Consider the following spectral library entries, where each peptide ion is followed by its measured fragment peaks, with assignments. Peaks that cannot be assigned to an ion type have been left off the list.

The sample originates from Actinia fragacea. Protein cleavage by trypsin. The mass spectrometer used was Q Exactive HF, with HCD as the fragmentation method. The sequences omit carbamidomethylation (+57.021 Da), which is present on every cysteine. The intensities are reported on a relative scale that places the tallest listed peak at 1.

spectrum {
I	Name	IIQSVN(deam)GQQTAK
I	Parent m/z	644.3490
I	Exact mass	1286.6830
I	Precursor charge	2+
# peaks
mz 101.071 intens 0.370 immonium Q
mz 129.103 intens 0.212 y1-H2O
mz 130.087 intens 0.056 y1-NH3
mz 147.113 intens 0.121 y1
mz 158.093 intens 0.041 int. GQ-CO
mz 186.088 intens 0.218 int. GQ
mz 188.103 intens 0.055 int. QS-CO
mz 198.088 intens 0.131 int. QS-H2O
mz 199.181 intens 0.909 a2
mz 216.098 intens 0.120 int. QS
mz 218.150 intens 0.082 y2
mz 227.176 intens 0.331 b2
mz 242.150 intens 0.145 int. IQ
mz 257.124 intens 0.068 int. QQ
mz 297.156 intens 0.116 int. QSV-H2O
mz 301.114 intens 0.045 int. N(deam)GQ
mz 311.171 intens 0.047 int. IQS-H2O
mz 315.166 intens 0.038 int. QSV
mz 319.198 intens 0.114 y3
mz 329.181 intens 0.043 int. IQS
mz 355.234 intens 0.159 b3
mz 423.718 intens 0.041 y8++
mz 424.256 intens 0.126 b4-H2O
mz 429.173 intens 0.042 int. N(deam)GQQ
mz 430.228 intens 0.045 y4-NH3
mz 442.267 intens 0.061 b4
mz 447.255 intens 0.079 y4
mz 522.260 intens 0.369 y10-H2O++
mz 575.315 intens 0.048 y5
mz 632.336 intens 0.323 y6
mz 729.352 intens 0.059 y7-H2O
mz 730.336 intens 0.084 y7-NH3
mz 747.362 intens 1.000 y7
mz 846.431 intens 0.302 y8
mz 915.451 intens 0.056 y9-H2O
mz 933.462 intens 0.654 y9
mz 1043.510 intens 0.109 y10-H2O
mz 1044.495 intens 0.370 y10-NH3
mz 1061.521 intens 0.214 y10
}
Chance of being right: 0.99

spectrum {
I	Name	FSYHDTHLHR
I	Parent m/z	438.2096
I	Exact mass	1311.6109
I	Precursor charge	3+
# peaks
mz 110.071 intens 0.407 immonium H
mz 120.080 intens 1.000 immonium F
mz 136.075 intens 0.223 immonium Y
mz 175.118 intens 0.252 y1
mz 207.112 intens 0.129 a2
mz 235.106 intens 0.041 b2
mz 239.113 intens 0.041 int. TH
mz 253.092 intens 0.133 int. HD
mz 281.663 intens 0.064 y4++
mz 301.128 intens 0.083 int. YH
mz 312.176 intens 0.145 y2
mz 332.186 intens 0.071 y5++
mz 360.176 intens 0.041 y8+++
mz 370.149 intens 0.055 int. SYH-H2O
mz 388.160 intens 0.041 int. SYH
mz 425.259 intens 0.141 y3
mz 449.224 intens 0.064 y7-H2O++
mz 458.228 intens 0.357 y7++
mz 539.760 intens 0.061 y8++
mz 562.319 intens 0.064 y4
mz 583.276 intens 0.121 y9++
mz 663.365 intens 0.190 y5
mz 761.363 intens 0.158 y6-NH3
mz 778.391 intens 0.266 y6
mz 915.452 intens 0.061 y7
}
Chance of being right: 0.99

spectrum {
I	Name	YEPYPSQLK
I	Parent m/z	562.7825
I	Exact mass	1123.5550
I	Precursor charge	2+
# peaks
mz 101.071 intens 0.091 immonium Q
mz 102.055 intens 0.082 immonium E
mz 129.102 intens 0.186 y1-H2O
mz 130.086 intens 0.108 y1-NH3
mz 136.075 intens 1.000 immonium Y
mz 147.112 intens 0.230 y1
mz 185.092 intens 0.049 int. PS
mz 233.128 intens 0.404 int. PY-CO
mz 260.196 intens 0.104 y2
mz 261.122 intens 0.154 int. PY
mz 265.117 intens 0.495 a2
mz 286.672 intens 0.041 y5++
mz 293.112 intens 0.125 b2
mz 313.149 intens 0.106 int. PSQ
mz 416.730 intens 0.102 y7++
mz 426.233 intens 0.076 int. PSQL
mz 475.285 intens 0.049 y4
mz 572.337 intens 0.811 y5
mz 735.400 intens 0.115 y6
mz 832.453 intens 0.318 y7
}
Chance of being right: 0.99